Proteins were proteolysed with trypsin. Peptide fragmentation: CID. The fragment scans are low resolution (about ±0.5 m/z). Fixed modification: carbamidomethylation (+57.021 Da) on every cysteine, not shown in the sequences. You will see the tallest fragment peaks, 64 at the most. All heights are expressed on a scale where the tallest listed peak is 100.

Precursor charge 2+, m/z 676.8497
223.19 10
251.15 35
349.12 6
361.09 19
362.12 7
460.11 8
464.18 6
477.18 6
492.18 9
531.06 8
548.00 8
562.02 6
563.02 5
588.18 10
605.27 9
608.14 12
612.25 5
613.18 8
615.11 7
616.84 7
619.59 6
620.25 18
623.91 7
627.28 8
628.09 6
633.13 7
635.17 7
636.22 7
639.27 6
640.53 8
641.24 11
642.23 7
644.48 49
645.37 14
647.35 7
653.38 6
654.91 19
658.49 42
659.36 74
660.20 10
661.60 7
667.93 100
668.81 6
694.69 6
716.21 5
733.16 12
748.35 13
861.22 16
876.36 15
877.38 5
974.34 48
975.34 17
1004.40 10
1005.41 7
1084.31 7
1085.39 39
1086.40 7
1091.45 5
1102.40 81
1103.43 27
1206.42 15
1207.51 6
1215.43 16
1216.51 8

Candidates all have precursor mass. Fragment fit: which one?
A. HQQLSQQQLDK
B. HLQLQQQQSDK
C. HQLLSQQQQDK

B
Matches (b and y ions) = 5 for A, 17 for B and 7 for C.

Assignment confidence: 99%
Annotation:
ion	m/z
y3 +SDK	349.12
y4 +Q	477.18
y5 +Q	605.27
y6 +Q	733.16
y7 +Q	861.22
y8 +L	974.34
y9 +Q	1102.40
y10 +L	1215.43
y10^2	608.14
b2 +HL	251.15
b4 +QL	492.18
b5 +Q	620.25
b6 +Q	748.35
b7 +Q	876.36
b8 +Q	1004.40
b9 +S	1091.45
b10 +D	1206.42
y4-NH3	460.11
y5-NH3	588.18
y6-NH3	716.21
y9-H2O	1084.31
y9-NH3	1085.39
b3-H2O	361.09
a4	464.18
parent-H2O^2	667.93
b7+i	877.38
y8+i	975.34
b8+i	1005.41
y9-NH3+i	1086.40
y9+i	1103.43
b10+i	1207.51
y10+i	1216.51